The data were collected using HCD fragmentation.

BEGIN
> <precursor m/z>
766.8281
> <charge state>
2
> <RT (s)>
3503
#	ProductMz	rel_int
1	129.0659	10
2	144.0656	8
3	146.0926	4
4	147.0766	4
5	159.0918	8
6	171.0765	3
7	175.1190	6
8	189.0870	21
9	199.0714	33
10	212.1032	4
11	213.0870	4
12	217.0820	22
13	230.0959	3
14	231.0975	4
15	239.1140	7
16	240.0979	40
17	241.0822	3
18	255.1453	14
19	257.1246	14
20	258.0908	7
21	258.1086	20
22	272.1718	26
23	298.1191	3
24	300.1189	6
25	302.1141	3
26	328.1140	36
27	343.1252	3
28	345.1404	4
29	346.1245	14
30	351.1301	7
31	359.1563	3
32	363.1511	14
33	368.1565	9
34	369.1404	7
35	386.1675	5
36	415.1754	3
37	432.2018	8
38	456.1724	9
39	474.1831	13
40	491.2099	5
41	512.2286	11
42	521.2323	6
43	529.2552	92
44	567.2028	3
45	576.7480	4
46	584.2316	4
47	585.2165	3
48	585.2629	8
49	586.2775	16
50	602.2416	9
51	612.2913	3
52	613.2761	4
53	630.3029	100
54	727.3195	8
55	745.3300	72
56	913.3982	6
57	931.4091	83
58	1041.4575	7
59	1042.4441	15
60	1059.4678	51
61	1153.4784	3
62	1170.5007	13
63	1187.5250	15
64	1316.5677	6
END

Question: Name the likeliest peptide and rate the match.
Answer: DTEQQWDTPC(cam)PR
Chance of being right: 99%

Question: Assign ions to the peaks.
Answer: 175.1190: y1 | 272.1718: y2 | 432.2018: y3 | 529.2552: y4 | 630.3029: y5 | 745.3300: y6 | 931.4091: y7 | 1059.4678: y8 | 1187.5250: y9 | 1316.5677: y10 | 217.0820: b2 | 346.1245: b3 | 474.1831: b4 | 602.2416: b5 | 255.1453: y2-NH3 | 415.1754: y3-NH3 | 512.2286: y4-NH3 | 612.2913: y5-H2O | 613.2761: y5-NH3 | 727.3195: y6-H2O | 913.3982: y7-H2O | 1041.4575: y8-H2O | 1042.4441: y8-NH3 | 521.2323: y8-H2O^2+ | 1170.5007: y9-NH3 | 585.2629: y9-H2O^2+ | 199.0714: b2-H2O | 328.1140: b3-H2O | 456.1724: b4-H2O | 584.2316: b5-H2O | 585.2165: b5-NH3 | 189.0870: a2 | 213.0870: internal TE-H2O | 230.0959: internal PC(cam)-CO | 231.0975: internal TE | 240.0979: internal EQ-H2O | 257.1246: internal QQ | 258.0908: internal PC(cam) | 258.1086: internal EQ | 302.1141: internal WD | 359.1563: internal TEQ | 368.1565: internal EQQ-H2O | 386.1675: internal EQQ | 159.0918: immonium W

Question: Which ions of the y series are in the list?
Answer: y1, y2, y3, y4, y5, y6, y7, y8, y9 and y10.

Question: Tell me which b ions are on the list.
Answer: b2, b3, b4 and b5.

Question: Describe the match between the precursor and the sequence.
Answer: The calculated m/z equals 766.8254; accordingly, the error equals +3.6 ppm.